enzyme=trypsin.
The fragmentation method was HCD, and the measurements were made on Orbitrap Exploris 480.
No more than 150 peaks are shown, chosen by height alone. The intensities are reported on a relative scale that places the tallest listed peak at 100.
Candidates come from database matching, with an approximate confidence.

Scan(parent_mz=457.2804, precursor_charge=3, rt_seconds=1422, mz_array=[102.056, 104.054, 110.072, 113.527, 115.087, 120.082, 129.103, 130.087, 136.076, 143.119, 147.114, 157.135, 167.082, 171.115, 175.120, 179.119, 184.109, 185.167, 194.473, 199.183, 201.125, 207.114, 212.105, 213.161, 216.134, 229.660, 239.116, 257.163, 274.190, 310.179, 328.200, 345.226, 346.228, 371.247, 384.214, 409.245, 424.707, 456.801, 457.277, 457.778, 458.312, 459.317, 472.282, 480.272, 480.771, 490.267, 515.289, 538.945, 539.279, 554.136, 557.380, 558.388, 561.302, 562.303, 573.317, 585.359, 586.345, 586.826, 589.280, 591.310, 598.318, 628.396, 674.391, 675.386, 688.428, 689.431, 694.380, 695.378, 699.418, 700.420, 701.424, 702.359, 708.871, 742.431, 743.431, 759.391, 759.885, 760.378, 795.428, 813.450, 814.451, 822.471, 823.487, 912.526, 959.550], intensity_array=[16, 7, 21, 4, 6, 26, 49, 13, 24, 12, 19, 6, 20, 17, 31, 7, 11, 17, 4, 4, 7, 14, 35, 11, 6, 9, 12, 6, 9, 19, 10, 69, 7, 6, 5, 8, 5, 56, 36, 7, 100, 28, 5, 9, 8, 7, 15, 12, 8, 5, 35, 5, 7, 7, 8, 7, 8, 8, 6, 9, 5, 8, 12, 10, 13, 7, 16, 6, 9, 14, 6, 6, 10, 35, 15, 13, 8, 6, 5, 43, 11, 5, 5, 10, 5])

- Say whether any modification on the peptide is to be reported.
  None.

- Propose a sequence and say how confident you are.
  SKVEALGGAVIAVR (prob. 98%)

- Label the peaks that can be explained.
  102.056 = E immonium | 175.120 = y1 | 216.134 = b2 | 229.660 = y4++ | 257.163 = y2-NH3 | 274.190 = y2 | 328.200 = y3-NH3 | 345.226 = y3 | 346.228 = y3 isotope | 457.277 = parent+++ | 515.289 = b5 | 557.380 = y5 | 558.388 = y5 isotope | 795.428 = b9-H2O | 813.450 = b9 | 814.451 = b9 isotope | 912.526 = b10